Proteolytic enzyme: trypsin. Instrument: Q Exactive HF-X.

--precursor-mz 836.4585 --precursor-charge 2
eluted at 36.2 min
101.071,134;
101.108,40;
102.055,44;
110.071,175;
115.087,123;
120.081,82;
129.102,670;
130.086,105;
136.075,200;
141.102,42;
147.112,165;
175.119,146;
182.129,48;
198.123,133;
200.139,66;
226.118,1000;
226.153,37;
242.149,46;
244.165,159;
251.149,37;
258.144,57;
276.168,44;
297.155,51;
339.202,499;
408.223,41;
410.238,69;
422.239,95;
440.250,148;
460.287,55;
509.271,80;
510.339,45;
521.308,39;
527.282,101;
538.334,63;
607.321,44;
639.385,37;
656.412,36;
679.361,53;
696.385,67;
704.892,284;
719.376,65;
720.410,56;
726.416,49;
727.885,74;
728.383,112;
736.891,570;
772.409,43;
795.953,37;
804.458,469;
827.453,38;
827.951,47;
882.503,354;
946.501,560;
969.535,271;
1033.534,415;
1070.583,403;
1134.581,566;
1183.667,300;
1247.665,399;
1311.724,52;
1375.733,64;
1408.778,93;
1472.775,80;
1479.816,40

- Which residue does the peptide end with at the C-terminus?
  R = arginine.

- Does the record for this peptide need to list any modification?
  The answer is yes: oxidation on M11.

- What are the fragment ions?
  736.89 is y13++; 1134.58 is y10; 946.50 is y8; 339.20 is PQL internal; 804.46 is p-CH4SO++; 1033.53 is y9; 1070.58 is y10-CH4SO; 1247.67 is y11; 882.50 is y8-CH4SO; 1183.67 is y11-CH4SO; 704.89 is y13-CH4SO++; 969.54 is y9-CH4SO; 440.25 is PQLT internal; 175.12 is y1; 101.07 is immonium Q; 728.38 is y13-NH3++; 527.28 is PQLTS internal; 1408.78 is y13-CH4SO; 1472.78 is y13; 727.89 is y13-H2O++; 410.24 is APQL internal; 200.14 is b2; 1375.73 is y12; 538.33 is b5; 720.41 is y6; 460.29 is y4; 679.36 is y12-H2O++; 1311.72 is y12-CH4SO; 297.16 is APQ internal; 726.42 is b7; 182.13 is b2-H2O; 827.95 is p-NH3++; 510.34 is a5; 102.06 is immonium E; 607.32 is y5; 276.17 is y2; 772.41 is y14++; 408.22 is b4-NH3; 1479.82 is y14-CH4SO; 101.11 is a1; 521.31 is b5-NH3; 827.45 is p-H2O++; 639.39 is b6; 656.41 is y6-CH4SO

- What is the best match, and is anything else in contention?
    KAPQLTSPELM(+15.99)ALTR 0.99

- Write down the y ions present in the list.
  y1, y2, y4, y5, y6, y8, y9, y10, y11, y12, y13 and y14.

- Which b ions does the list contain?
  b2, b5, b6 and b7.